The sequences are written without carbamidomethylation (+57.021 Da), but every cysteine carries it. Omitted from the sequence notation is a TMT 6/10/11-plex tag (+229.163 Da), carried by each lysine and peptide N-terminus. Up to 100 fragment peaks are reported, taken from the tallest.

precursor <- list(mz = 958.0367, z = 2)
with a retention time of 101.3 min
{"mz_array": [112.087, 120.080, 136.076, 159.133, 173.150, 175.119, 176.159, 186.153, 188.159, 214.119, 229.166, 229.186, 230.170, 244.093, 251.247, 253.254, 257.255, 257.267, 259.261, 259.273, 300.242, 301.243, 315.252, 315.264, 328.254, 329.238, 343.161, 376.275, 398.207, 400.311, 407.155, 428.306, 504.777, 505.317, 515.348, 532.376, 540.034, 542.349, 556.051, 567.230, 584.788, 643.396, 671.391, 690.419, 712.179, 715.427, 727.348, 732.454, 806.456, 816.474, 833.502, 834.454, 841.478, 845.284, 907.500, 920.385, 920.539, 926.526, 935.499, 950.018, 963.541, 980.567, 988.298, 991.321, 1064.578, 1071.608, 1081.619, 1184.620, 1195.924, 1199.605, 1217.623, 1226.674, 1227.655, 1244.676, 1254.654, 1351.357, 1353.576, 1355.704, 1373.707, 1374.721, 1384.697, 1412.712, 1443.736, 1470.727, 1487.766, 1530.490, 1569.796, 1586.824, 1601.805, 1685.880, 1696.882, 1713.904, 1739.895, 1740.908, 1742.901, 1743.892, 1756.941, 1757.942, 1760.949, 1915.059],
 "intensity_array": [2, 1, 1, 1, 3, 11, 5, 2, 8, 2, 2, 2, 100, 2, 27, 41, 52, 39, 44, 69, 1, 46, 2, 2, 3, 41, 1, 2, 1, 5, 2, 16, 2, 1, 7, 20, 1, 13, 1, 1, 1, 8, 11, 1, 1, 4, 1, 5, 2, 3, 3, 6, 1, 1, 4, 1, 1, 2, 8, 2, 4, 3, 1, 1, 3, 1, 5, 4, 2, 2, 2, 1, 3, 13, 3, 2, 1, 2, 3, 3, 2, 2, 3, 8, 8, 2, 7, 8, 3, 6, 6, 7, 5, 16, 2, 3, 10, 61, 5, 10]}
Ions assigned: 230.170: intact tag, 301.243: a1, 329.238: b1, 532.376: y2, 428.306: b2, 1244.676: y8, 542.349: b3, 671.391: b4, 175.119: y1, 1915.059: parent, 643.396: a4, 1586.824: y11, 935.499: b6, 1470.727: y10-NH3, 1487.766: y10, 515.348: y2-NH3, 1569.796: y11-NH3, 834.454: b5, 400.311: a2, 1081.619: y7, 732.454: y4, 715.427: y4-NH3, 907.500: a6, 963.541: y6-NH3, 816.474: y5-NH3, 980.567: y6, 1227.655: y8-NH3, 1254.654: b9, 833.502: y5, 407.155: internal NEY, 806.456: a5, 112.087: imm(R-NH3), 1355.704: y9-H2O, 120.080: imm(F), 136.076: imm(Y), 1226.674: y8-H2O, 343.161: internal VNE
Best candidate: VVNEYTFTAEKR
Match probability: 0.99
PTMs: only the fixed ones
Calculated mass: 1914.0617 Da
Mass error: -1.5 ppm
Bonds covered: 11 of 11
Protein match: Ig-like domain-containing protein (MGAL_10B033035, A0A8B6EE65)
Species: Mytilus galloprovincialis

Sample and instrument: Organism of origin: Mytilus galloprovincialis. Recorded for this sample: material: oocytes; multiplexed conditions: seawater control, DMSO 1.5 M, ethylene glycol 1.5 M, each cryoprotectant with flash freezing or monitored slow freezing; fraction: 5. Digestion protease: trypsin. Data acquired on LTQ Orbitrap Elite.